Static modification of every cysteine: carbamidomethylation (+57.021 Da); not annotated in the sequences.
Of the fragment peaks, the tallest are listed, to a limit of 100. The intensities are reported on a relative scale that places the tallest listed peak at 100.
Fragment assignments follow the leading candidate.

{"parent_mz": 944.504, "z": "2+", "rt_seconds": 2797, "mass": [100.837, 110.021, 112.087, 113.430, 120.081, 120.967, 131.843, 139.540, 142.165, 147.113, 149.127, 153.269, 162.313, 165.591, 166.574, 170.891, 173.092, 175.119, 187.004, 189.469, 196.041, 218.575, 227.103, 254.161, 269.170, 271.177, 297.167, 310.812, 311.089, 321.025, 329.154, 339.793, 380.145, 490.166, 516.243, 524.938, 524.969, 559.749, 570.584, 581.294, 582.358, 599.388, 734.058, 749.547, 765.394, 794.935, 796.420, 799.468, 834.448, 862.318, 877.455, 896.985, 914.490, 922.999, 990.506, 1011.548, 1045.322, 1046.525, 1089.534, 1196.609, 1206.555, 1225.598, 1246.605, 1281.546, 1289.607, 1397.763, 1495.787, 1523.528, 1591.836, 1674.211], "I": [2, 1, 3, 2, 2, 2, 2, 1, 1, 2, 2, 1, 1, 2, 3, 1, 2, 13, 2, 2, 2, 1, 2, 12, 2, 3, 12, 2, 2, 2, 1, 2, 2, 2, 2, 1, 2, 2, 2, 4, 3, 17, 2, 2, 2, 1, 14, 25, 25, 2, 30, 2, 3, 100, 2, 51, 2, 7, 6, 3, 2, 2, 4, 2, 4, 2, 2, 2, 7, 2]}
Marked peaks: y1 +R 175.119, y5 599.388, y7 +AE 799.468, y8 +D 914.490, y9 +P 1011.548, y15 1591.836, y15^2+ 796.420, b2 +[Carbamyl]-PR 297.167, b8 877.455, b10 +PD 1089.534, b12 +AE 1289.607, y2-17 271.177, y5-17 582.358, a2 269.170, internal TA 173.092, internal EP 227.103, internal RP 254.161, internal PPTAVD 581.294, imm(R-17) 112.087
Sequence: [Carbamyl]-PRPPTAVDPDAEPTLLR [fairly high]
Calculated mass: 1886.9850 Da
Intensity explained: 49%
Bond coverage: 6 of 16
Stretches of unproven order: P1-R2, P3-D8, A11-E12, P13-L16

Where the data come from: The specimen is from Homo sapiens. Conditions of this sample: clinical group: histologically normal; time: adult; material: kidney; extract: basic reversed-phase peptide fractionation; method: basic reversed-phase fractionation, LTQ Orbitrap Velos; fraction: 03. Peptides were generated by digestion with trypsin. Fragmentation: HCD.